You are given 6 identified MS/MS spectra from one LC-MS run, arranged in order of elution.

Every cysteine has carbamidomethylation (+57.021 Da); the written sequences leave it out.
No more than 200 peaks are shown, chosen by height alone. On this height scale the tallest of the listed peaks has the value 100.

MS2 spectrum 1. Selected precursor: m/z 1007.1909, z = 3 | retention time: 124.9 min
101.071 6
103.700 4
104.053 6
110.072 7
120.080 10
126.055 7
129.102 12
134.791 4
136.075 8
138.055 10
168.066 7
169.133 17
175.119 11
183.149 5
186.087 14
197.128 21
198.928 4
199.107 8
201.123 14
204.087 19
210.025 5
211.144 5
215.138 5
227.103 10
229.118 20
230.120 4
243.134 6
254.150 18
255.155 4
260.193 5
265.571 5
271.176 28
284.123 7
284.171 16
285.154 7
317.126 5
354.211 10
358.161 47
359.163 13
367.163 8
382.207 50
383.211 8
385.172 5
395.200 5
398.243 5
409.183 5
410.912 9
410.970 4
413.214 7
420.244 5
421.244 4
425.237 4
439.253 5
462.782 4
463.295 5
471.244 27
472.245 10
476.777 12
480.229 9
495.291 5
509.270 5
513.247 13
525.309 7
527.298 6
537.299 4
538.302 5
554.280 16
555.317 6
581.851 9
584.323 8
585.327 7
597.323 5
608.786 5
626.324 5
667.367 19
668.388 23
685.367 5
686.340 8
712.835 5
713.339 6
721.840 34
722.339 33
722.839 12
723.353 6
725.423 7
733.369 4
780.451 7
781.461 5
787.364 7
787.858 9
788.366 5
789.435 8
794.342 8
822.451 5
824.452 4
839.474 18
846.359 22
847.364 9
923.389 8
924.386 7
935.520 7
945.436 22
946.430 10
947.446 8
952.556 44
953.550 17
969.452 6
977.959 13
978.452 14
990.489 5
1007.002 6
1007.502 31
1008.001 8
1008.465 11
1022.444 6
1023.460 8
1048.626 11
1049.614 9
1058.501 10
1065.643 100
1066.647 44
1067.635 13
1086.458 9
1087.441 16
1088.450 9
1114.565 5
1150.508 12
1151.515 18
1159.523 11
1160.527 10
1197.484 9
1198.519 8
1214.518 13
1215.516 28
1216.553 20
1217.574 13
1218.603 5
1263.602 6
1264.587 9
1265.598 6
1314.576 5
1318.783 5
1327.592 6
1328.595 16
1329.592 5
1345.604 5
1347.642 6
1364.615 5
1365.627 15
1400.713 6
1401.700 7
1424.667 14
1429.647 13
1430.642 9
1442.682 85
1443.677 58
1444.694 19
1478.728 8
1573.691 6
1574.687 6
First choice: KANLQIGNILPVGQMPEGTIVCCLEHK
Estimated confidence: 99%
Marked peaks: [(1065.643, "b10"), (1442.682, "y12"), (1443.677, "y12 iso1"), (382.207, "internal PVGQ"), (952.556, "b9"), (1066.647, "b10 iso1"), (721.840, "y12^2+"), (722.339, "y12^2+ iso1"), (846.359, "y6"), (945.436, "y7"), (839.474, "b8"), (254.150, "internal PVG"), (953.550, "b9 iso1"), (1328.595, "y11-NH3"), (284.171, "y2"), (978.452, "y17^2+ iso1"), (1424.667, "y12-H2O"), (513.247, "internal PVGQM"), (977.959, "y17^2+"), (722.839, "y12^2+ iso2"), (476.777, "b9^2+"), (129.102, "y1-H2O"), (1048.626, "b10-NH3"), (354.211, "b7-H2O^2+"), (1058.501, "y8"), (581.851, "b11^2+"), (847.364, "y6 iso1"), (789.435, "b15^2+"), (383.211, "internal PVGQ iso1"), (686.340, "y5"), (284.123, "internal PEG"), (110.072, "imm H"), (725.423, "b7"), (935.520, "b9-NH3"), (1401.700, "y25-H2O^2+"), (413.214, "y3"), (780.451, "b15-H2O^2+"), (787.364, "y13^2+"), (285.154, "internal IGN"), (969.452, "y17-NH3^2+"), (1327.592, "y11-H2O"), (101.071, "imm Q"), (713.339, "y12-NH3^2+"), (1573.691, "y13"), (555.317, "b5"), (1574.687, "y13 iso1"), (104.053, "imm M"), (1318.783, "b13"), (1345.604, "y11"), (1329.592, "y11-NH3 iso1"), (608.786, "y10^2+"), (385.172, "internal PEGT"), (538.302, "b5-NH3"), (712.835, "y12-H2O^2+"), (597.323, "internal PEGTIV"), (420.244, "b8^2+"), (317.126, "internal GQM"), (822.451, "b8-NH3"), (509.270, "y4-NH3"), (395.200, "y3-H2O"), (255.155, "internal PVG iso1")]
Further peaks fit a co-eluting peptide: DIELLTIQYEGQEASM[+15.9949]R (2+, m/z 1006.48): y1 175.119, b2 229.118, b3 358.161, y3 409.183, b4 471.244, y7 794.342, y8 923.389

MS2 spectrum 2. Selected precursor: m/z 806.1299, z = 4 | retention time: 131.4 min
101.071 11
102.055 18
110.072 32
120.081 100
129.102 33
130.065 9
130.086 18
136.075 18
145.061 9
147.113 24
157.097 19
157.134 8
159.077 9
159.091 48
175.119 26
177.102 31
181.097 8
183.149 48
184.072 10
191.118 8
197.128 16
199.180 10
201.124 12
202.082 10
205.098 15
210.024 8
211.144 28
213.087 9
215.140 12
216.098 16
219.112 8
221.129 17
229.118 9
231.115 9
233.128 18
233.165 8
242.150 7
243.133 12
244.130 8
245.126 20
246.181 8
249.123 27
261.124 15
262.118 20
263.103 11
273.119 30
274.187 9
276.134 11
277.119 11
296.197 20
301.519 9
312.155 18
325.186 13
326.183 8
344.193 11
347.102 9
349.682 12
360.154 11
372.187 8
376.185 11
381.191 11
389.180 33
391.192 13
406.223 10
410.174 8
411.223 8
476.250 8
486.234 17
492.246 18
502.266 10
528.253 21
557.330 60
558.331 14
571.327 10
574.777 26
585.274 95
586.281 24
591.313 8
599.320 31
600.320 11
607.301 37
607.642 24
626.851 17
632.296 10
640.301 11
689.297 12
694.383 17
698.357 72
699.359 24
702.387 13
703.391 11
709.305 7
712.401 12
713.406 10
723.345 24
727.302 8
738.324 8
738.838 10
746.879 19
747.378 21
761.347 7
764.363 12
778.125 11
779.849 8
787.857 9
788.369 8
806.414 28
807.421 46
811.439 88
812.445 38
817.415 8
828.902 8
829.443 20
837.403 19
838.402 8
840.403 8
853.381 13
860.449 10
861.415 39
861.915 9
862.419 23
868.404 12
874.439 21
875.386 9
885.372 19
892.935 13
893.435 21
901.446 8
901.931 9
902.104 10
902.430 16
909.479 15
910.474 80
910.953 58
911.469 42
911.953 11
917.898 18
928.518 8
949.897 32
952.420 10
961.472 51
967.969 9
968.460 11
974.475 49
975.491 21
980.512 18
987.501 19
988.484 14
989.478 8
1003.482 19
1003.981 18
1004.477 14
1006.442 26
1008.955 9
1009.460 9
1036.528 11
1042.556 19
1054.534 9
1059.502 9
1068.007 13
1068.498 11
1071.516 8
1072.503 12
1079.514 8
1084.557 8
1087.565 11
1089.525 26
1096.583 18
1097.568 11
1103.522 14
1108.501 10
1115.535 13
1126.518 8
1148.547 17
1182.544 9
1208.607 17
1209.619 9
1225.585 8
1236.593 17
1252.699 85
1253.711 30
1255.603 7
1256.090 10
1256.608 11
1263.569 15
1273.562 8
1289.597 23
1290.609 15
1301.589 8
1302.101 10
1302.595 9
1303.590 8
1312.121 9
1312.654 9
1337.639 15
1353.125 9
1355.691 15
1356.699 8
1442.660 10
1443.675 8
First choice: VGSGAFTGDNSAEMIKDVGCEWVILGHSER
Estimated confidence: 90%
Marked peaks: [(120.081, "imm F"), (585.274, "y5"), (811.439, "y7"), (698.357, "y6"), (159.091, "imm W"), (812.445, "y7 iso1"), (129.102, "a2"), (110.072, "imm H"), (273.119, "internal NSA"), (175.119, "y1"), (699.359, "y6 iso1"), (586.281, "y5 iso1"), (528.253, "y4"), (893.435, "y15^2+ iso1"), (157.097, "b2"), (1096.583, "y9"), (102.055, "imm E"), (1208.607, "y10-NH3"), (216.098, "internal SGA"), (892.935, "y15^2+"), (391.192, "y3"), (349.682, "y6^2+"), (276.134, "internal GAF"), (344.193, "a5"), (406.223, "y7^2+"), (1302.101, "y23^2+ iso1"), (184.072, "internal GSG-H2O"), (202.082, "internal GSG"), (502.266, "internal EMIK"), (1302.595, "y23^2+ iso2"), (1209.619, "y10-NH3 iso1"), (347.102, "internal GCE"), (828.902, "y14^2+"), (1301.589, "y23^2+"), (372.187, "b5"), (1079.514, "y18^2+"), (244.130, "b3")]

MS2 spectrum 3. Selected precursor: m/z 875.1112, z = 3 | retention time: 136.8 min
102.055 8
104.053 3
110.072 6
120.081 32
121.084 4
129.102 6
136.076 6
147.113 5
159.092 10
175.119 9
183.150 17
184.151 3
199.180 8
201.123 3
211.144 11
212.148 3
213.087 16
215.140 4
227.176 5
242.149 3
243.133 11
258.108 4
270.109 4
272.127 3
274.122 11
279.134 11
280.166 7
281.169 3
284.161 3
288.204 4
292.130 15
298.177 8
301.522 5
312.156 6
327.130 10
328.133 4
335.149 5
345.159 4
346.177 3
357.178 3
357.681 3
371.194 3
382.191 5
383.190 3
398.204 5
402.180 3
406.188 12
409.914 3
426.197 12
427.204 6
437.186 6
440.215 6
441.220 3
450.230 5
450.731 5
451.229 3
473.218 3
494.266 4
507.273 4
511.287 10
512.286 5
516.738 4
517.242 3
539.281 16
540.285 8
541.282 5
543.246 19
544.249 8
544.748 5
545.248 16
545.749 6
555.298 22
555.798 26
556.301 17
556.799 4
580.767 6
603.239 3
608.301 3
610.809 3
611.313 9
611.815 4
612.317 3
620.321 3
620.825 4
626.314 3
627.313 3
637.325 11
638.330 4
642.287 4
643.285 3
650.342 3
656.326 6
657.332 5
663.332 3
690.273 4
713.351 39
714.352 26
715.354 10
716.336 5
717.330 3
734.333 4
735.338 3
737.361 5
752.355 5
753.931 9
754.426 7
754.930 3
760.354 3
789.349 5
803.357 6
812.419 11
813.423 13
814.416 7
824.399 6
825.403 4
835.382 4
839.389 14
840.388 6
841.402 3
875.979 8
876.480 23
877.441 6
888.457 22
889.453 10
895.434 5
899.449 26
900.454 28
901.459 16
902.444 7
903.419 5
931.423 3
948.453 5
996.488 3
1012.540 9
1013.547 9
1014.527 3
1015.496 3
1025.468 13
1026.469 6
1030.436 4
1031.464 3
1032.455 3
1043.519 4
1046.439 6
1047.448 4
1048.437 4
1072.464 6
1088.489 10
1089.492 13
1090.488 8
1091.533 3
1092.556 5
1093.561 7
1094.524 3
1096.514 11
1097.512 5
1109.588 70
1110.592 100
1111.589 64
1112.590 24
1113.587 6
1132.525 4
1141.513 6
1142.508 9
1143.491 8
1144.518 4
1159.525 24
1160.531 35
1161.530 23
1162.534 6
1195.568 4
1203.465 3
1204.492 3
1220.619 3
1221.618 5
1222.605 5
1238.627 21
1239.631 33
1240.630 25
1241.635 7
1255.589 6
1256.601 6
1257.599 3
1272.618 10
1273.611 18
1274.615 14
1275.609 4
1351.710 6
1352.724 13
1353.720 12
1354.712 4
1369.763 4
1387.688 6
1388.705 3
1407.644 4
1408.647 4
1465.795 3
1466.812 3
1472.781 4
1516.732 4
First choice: LPDNVSFEEGALIEPLSVGLHACR
Estimated confidence: 99%
Marked peaks: [(1109.588, "y10"), (713.351, "y6"), (120.081, "imm F"), (900.454, "y8 iso1"), (899.449, "y8"), (555.798, "y10^2+ iso1"), (714.352, "y6 iso1"), (1159.525, "b11"), (555.298, "y10^2+"), (1238.627, "y11"), (543.246, "y4"), (556.301, "y10^2+ iso2"), (183.150, "a2"), (539.281, "b5"), (901.459, "y8 iso2"), (1089.492, "b10 iso1"), (426.197, "internal PDNV"), (406.188, "y3"), (812.419, "y7"), (211.144, "b2"), (327.130, "internal PDN"), (715.354, "y6 iso2"), (1272.618, "b12"), (511.287, "a5"), (1088.489, "b10"), (1012.540, "y9"), (611.313, "y11-NH3^2+"), (1013.547, "y9 iso1"), (1142.508, "b11-NH3"), (175.119, "y1"), (540.285, "b5 iso1"), (298.177, "a3"), (544.249, "y4 iso1"), (102.055, "imm E"), (1090.488, "b10 iso2"), (110.072, "imm H"), (656.326, "y5"), (1256.601, "b12-NH3 iso1"), (1351.710, "y12"), (1141.513, "b11-H2O"), (440.215, "b4"), (427.204, "internal PDNV iso1"), (1255.589, "b12-NH3"), (398.204, "y7-NH3^2+"), (1221.618, "y11-NH3"), (335.149, "y2"), (512.286, "a5 iso1"), (657.332, "y5 iso1"), (1092.556, "y20^2+"), (450.731, "y8^2+ iso1"), (450.230, "y8^2+"), (556.799, "y10^2+ iso3"), (611.815, "y11-NH3^2+ iso1"), (258.108, "internal EGA"), (328.133, "internal PDN iso1"), (121.084, "imm F iso1"), (1031.464, "b9"), (242.149, "internal GAL"), (1220.619, "y11-H2O"), (357.178, "y6^2+"), (1257.599, "b12-NH3 iso2"), (626.314, "b6"), (608.301, "b6-H2O"), (441.220, "b4 iso1"), (451.229, "y8^2+ iso2"), (610.809, "y11-H2O^2+"), (371.194, "internal EGAL"), (272.127, "y4^2+"), (184.151, "a2 iso1"), (357.681, "y6^2+ iso1"), (212.148, "b2 iso1"), (612.317, "y11-NH3^2+ iso2")]

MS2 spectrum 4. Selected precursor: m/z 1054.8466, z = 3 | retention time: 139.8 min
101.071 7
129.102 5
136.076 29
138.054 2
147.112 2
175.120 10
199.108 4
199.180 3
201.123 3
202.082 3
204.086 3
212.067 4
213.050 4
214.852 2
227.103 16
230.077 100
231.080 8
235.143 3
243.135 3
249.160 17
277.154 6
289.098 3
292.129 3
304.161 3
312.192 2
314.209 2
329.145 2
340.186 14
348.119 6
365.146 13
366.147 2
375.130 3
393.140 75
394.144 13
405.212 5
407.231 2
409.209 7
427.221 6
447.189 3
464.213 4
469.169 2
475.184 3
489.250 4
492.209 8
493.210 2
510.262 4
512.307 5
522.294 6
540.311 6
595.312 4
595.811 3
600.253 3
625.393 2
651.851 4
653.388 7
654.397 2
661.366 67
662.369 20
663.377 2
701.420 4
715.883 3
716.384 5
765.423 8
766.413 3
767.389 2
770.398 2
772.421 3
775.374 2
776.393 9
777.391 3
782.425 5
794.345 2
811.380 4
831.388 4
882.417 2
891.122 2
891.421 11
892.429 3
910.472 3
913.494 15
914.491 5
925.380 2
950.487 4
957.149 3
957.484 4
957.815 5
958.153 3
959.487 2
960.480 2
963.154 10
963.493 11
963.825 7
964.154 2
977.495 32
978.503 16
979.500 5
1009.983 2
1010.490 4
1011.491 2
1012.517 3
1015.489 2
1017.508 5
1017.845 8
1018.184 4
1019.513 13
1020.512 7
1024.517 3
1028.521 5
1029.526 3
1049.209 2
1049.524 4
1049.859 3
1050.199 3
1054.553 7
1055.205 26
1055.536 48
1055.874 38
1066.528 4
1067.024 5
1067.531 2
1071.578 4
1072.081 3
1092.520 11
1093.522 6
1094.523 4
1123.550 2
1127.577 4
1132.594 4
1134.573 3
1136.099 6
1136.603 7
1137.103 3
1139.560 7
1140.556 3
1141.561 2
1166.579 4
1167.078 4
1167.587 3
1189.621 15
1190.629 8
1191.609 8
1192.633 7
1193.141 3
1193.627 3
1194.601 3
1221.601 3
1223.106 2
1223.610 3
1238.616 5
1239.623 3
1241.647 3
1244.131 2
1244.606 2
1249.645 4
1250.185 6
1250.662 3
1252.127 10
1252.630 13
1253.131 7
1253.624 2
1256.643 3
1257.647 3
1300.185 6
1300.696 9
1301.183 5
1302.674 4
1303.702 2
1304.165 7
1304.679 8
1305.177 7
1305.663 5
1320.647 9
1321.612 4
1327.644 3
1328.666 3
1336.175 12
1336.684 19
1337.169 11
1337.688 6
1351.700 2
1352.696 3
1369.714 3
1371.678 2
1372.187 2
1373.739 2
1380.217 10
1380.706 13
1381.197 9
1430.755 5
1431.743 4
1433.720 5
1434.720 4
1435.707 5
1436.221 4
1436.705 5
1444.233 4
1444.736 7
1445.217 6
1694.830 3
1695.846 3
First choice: DNYVPEISLLEQNDVIEVDPDTKEM[+15.9949]LK
Estimated confidence: 90%
Marked peaks: [(230.077, "b2"), (393.140, "b3"), (977.495, "y8"), (136.076, "imm Y"), (1336.684, "y23^2+ iso1"), (227.103, "internal PE"), (978.503, "y8 iso1"), (913.494, "y8-CH4SO"), (340.186, "internal PEI"), (394.144, "b3 iso1"), (365.146, "a3"), (1336.175, "y23^2+"), (1092.520, "y9"), (1320.647, "y11"), (765.423, "y6"), (1191.609, "y10"), (231.080, "b2 iso1"), (492.209, "b4"), (653.388, "internal PEISLL"), (1304.165, "y23-CH4SO^2+"), (101.071, "imm Q"), (1093.522, "y9 iso1"), (427.221, "internal PEIS"), (979.500, "y8 iso2"), (1433.720, "y12"), (914.491, "y8-CH4SO iso1"), (1067.024, "y18^2+ iso1"), (129.102, "y1-H2O"), (1028.521, "y9-CH4SO"), (1166.579, "y20^2+"), (1066.528, "y18^2+"), (199.108, "internal PE-CO"), (213.050, "b2-NH3"), (489.250, "y8^2+"), (464.213, "a4"), (831.388, "b7"), (701.420, "y6-CH4SO"), (212.067, "b2-H2O"), (1127.577, "b10-NH3"), (1167.078, "y20^2+ iso1"), (1094.523, "y9 iso2"), (1010.490, "y17^2+ iso1"), (1434.720, "y12 iso1"), (375.130, "b3-H2O"), (1029.526, "y9-CH4SO iso1"), (1257.647, "y11-CH4SO iso1"), (201.123, "internal IS"), (1369.714, "y12-CH4SO"), (1327.644, "y23-NH3^2+"), (1256.643, "y11-CH4SO"), (202.082, "a2"), (1167.587, "y20^2+ iso2"), (243.135, "internal EI"), (475.184, "b4-NH3"), (654.397, "internal PEISLL iso1"), (407.231, "y3"), (959.487, "y8-H2O"), (366.147, "a3 iso1"), (314.209, "internal ISL"), (493.210, "b4 iso1"), (1009.983, "y17^2+"), (147.112, "y1"), (1067.531, "y18^2+ iso2"), (329.145, "internal NDV")]

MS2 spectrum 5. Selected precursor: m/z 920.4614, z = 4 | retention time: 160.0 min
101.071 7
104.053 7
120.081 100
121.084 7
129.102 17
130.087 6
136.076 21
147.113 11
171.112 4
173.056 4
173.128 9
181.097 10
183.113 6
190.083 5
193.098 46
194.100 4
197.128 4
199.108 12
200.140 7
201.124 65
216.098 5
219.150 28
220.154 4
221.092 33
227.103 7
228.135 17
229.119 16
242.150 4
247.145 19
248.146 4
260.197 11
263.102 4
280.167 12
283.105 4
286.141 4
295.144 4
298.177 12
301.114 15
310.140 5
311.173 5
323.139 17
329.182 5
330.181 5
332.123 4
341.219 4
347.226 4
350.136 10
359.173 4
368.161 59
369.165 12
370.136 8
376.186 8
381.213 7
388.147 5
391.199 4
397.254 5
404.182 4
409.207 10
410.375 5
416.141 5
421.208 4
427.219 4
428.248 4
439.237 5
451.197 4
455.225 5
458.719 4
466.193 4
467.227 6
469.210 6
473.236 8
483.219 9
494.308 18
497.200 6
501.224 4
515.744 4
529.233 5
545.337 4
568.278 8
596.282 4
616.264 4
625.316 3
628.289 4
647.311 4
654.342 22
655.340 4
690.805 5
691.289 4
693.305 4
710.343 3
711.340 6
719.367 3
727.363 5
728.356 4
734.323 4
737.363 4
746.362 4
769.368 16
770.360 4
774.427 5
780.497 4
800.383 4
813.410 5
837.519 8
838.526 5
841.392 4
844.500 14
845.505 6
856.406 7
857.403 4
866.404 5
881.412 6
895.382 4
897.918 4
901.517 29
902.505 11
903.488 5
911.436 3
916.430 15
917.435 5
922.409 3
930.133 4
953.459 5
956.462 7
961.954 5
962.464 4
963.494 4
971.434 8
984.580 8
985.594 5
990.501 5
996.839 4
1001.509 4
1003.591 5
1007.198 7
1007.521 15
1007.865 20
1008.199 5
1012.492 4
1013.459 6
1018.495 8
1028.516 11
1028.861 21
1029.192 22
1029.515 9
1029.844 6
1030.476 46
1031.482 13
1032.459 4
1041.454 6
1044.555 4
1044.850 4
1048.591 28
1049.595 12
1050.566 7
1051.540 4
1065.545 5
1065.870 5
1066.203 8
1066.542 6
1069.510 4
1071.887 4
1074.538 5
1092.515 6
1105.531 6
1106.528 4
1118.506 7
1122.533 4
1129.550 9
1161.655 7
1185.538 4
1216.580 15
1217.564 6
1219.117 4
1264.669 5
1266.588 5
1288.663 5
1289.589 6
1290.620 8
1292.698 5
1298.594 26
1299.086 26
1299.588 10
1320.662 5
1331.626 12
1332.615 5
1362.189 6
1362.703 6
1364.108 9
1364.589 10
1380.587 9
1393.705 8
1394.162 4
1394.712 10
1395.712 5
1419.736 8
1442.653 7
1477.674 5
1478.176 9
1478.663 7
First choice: GYFVEPTVFSDVKDDM[+15.9949]TIAKEEIFGPVM[+15.9949]QIIK
Estimated confidence: 90%
Marked peaks: [(120.081, "imm F"), (368.161, "b3"), (193.098, "a2"), (221.092, "b2"), (901.517, "y8"), (1048.591, "y9"), (136.076, "imm Y"), (129.102, "y1-H2O"), (844.500, "y7"), (298.177, "internal PTV"), (1049.595, "y9 iso1"), (280.167, "internal PTV-H2O"), (369.165, "b3 iso1"), (260.197, "y2"), (147.113, "y1"), (1028.516, "y27^3+"), (350.136, "internal FSD"), (473.236, "internal FVEP"), (837.519, "y8-CH4SO"), (1393.705, "y24^2+"), (376.186, "internal FVE"), (1419.736, "y12"), (101.071, "imm Q"), (121.084, "imm F iso1"), (104.053, "imm M"), (1161.655, "y10"), (467.227, "b4"), (130.087, "y1-NH3"), (845.505, "y7 iso1"), (329.182, "internal AKE"), (838.526, "y8-CH4SO iso1"), (774.427, "y13^2+"), (439.237, "a4"), (311.173, "internal AKE-H2O"), (332.123, "internal FSD-H2O"), (780.497, "y7-CH4SO"), (737.363, "y19^3+"), (427.219, "internal VEPT"), (841.392, "b15-H2O^2+"), (194.100, "a2 iso1")]

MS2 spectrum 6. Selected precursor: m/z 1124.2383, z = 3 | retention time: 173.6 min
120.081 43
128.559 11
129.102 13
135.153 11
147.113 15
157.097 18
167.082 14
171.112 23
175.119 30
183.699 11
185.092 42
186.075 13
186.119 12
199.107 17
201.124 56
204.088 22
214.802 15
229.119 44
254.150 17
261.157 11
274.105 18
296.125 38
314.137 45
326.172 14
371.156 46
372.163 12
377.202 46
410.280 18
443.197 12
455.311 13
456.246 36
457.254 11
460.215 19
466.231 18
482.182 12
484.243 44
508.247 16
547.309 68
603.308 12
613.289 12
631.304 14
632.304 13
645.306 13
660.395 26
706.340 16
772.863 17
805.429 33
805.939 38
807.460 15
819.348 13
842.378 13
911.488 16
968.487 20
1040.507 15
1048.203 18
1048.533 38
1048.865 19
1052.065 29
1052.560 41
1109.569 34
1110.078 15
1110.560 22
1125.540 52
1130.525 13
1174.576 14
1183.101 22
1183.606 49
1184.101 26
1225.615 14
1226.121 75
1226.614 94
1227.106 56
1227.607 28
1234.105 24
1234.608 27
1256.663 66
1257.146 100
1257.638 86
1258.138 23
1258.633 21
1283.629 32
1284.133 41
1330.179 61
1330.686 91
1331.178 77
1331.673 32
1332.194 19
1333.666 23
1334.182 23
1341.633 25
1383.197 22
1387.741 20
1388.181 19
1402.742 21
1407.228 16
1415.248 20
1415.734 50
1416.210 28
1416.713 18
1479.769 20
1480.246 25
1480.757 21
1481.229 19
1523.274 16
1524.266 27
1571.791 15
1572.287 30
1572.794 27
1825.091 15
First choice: VEPSEGLFFFDNSFRPVPLEQQFIGITEK
Estimated confidence: 99%
Marked peaks: [(1330.686, "y22^2+ iso1"), (1331.178, "y22^2+ iso2"), (547.309, "y5"), (1256.663, "y21^2+"), (1330.179, "y22^2+"), (201.124, "a2"), (1183.606, "y20^2+ iso1"), (371.156, "internal PSEG"), (377.202, "y3"), (314.137, "internal EPS"), (484.243, "internal PSEGL"), (229.119, "b2"), (120.081, "imm F"), (1052.560, "y18^2+ iso1"), (1048.533, "y27^3+ iso1"), (296.125, "internal EPS-H2O"), (1109.569, "y19^2+"), (1331.673, "y22^2+ iso3"), (1572.287, "y27^2+ iso1"), (1052.065, "y18^2+"), (1572.794, "y27^2+ iso2"), (660.395, "y6"), (1184.101, "y20^2+ iso2"), (1183.101, "y20^2+"), (1402.742, "y12"), (1479.769, "y25^2+"), (1415.248, "y24^2+"), (1048.865, "y27^3+ iso2"), (1048.203, "y27^3+"), (274.105, "internal SEG"), (1523.274, "y26^2+"), (1571.791, "y27^2+"), (807.460, "y7"), (147.113, "y1"), (1110.078, "y19^2+ iso1"), (631.304, "internal PSEGLF"), (326.172, "b3"), (129.102, "y1-H2O")]

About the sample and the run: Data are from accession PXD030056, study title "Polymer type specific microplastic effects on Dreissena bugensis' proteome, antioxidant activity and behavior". Taxon: Dreissena rostriformis bugensis. Digestive gland lysed in urea/thiourea/CHAPS buffer, sonicated, reduced, alkylated and trypsin-digested in solution; nano-LC on PepMap C18 (50 cm) with 170 min gradient; Q Exactive HF-X data-dependent acquisition, top 15. Experimental condition: material: digestive gland. Digestion of the proteins employed trypsin. Measurements were performed with Q Exactive HF-X as the instrument.